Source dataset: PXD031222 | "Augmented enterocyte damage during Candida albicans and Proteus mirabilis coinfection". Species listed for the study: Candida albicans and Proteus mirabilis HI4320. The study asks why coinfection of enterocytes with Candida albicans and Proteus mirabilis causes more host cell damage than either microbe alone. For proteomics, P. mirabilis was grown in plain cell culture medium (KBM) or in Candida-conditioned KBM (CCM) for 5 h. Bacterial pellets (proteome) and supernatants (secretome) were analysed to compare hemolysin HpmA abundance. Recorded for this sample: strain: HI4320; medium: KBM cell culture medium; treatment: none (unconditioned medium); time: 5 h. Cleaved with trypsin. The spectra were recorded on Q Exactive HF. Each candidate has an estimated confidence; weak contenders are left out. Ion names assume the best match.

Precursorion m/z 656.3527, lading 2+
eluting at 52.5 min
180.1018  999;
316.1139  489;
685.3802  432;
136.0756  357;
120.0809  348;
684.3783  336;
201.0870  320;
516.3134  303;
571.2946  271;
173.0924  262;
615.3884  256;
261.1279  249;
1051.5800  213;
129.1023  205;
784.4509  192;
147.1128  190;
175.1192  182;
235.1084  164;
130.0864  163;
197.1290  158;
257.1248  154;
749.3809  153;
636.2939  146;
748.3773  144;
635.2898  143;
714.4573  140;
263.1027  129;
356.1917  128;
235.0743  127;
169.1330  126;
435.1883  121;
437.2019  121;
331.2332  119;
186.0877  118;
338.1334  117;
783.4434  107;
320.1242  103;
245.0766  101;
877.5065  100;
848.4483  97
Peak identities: 147.1128 = y1, 331.2332 = y3, 516.3134 = y5, 615.3884 = y6, 714.4573 = y7, 877.5065 = y8, 1051.5800 = y10, 261.1279 = b2, 435.1883 = b4, 129.1023 = y1-18, 130.0864 = y1-17, 197.1290 = b2-64, 257.1248 = int GQA, 320.1242 = int SSY-18, 338.1334 = int SSY, 356.1917 = int VGQA, 437.2019 = int SSYV, 136.0756 = Imm-Y
Possible sequences:
#1 IM(ox)SSYVVGQAIK | very high
Precursor mass error: +0.3 ppm
Intensity explained: 37%
Taxon: Proteus mirabilis
Measured neutral mass: 1310.691 Da
Order not shown by the fragments: I1-M2, G8-Q9, A10-I11